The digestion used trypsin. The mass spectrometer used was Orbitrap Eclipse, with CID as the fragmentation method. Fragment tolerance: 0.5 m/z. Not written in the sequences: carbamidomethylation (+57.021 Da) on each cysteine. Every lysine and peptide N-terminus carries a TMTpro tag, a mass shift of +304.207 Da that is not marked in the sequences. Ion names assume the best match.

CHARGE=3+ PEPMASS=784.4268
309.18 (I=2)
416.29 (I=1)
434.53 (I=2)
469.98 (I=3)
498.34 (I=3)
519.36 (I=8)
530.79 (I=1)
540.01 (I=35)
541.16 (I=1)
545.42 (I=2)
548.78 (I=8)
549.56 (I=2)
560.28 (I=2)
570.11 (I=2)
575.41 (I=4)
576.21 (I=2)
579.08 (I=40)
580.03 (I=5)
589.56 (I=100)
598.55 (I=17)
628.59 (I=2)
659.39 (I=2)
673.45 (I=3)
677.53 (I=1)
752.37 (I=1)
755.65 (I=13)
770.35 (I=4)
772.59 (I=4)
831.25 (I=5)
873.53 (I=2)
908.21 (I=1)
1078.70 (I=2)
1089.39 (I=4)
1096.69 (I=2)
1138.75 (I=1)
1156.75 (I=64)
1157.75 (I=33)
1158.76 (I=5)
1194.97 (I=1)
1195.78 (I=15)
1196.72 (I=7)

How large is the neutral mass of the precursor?
Multiplying (m/z − 1.00728) by 3 gives a neutral mass of 2350.259 Da.

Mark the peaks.
mz,ion
545.42,y4
673.45,y5 +Q
772.59,y6 +V
873.53,y7 +T
1156.75,y9 +PW
579.08,y9++
519.36,b2 +DV
469.98,b7++
498.34,b8++ +G
1096.69,b9 +T
548.78,b9++
1195.78,b10 +V
598.55,b10++
1089.39,b18++
1078.70,b9-H2O
540.01,b9-H2O++
589.56,b10-H2O++
831.25,b14-H2O++
1157.75,y9 isotope
1196.72,b10 isotope

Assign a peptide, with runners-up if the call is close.
DVPPGPAGTVPWTVQEQLR (99%)

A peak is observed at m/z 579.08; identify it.
m/z 579.08 is assigned as y9++, that is, the last 9 residues (PWTVQEQLR), charge 2+.

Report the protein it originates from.
Uncharacterized protein (DEJ46_32425, A0A5P2AYY1), residues 156 to 174.

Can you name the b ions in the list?
b2, b7, b8, b9, b10 and b18.